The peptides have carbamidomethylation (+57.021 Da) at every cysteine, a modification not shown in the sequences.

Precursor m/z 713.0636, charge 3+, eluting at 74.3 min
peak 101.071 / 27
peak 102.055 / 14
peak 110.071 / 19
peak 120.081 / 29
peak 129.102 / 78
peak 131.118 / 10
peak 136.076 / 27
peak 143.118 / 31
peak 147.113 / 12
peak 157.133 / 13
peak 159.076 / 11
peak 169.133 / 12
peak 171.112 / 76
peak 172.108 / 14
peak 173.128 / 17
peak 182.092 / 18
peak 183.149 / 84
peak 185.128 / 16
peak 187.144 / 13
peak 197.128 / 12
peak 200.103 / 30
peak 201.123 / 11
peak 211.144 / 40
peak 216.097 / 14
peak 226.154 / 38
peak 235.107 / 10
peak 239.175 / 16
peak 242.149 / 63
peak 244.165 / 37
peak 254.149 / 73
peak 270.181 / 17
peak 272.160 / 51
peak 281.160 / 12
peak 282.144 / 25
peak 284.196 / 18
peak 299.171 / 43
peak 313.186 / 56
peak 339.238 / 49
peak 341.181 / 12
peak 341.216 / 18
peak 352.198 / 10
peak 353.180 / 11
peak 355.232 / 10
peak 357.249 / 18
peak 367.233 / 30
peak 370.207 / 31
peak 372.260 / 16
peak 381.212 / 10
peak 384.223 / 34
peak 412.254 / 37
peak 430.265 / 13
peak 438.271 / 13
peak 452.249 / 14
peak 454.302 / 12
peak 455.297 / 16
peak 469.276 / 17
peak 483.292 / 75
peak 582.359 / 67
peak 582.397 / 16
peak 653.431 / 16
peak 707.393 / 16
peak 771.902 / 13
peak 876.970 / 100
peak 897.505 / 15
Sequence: LGTLPISQTESIEDAPIKPK (confidence 99%)
Calculated monoisotopic mass: 2136.1678 Da
Explained intensity: 40%
Bond coverage: 10 of 19
Protein's organism: Brugia malayi
Measured neutral mass: 2136.169 Da
Order not shown by the fragments: L1-G2, P5-I6, S7-I12, E13-D14, P16-I17
Annotation:
* 101.071 = imm. Q
* 102.055 = imm. E
* 129.102 = y1-18
* 143.118 = a2
* 147.113 = y1
* 171.112 = b2
* 226.154 = y2-18
* 244.165 = y2
* 254.149 = b3-18
* 272.160 = b3
* 339.238 = internal PIK
* 355.232 = y3-17
* 367.233 = b4-18
* 372.260 = y3
* 582.397 = y5
* 653.431 = y6
* 707.393 = parent-17^3+
* 771.902 = y14^2+
* 876.970 = y16^2+
* 897.505 = y8

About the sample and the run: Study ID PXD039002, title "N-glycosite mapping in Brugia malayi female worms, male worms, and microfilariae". The origin of the sample is Brugia malayi. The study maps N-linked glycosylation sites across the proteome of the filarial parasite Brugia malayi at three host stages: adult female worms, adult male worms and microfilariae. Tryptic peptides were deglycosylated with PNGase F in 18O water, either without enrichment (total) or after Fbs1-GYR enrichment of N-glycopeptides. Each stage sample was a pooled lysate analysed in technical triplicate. Sample conditions: material: microfilariae; time: microfilariae; treatment: PNGase F deglycosylation in 18O water; extract: total tryptic peptides (no enrichment). Proteins were proteolysed with trypsin. MS instrument: Q Exactive | fragmentation: HCD.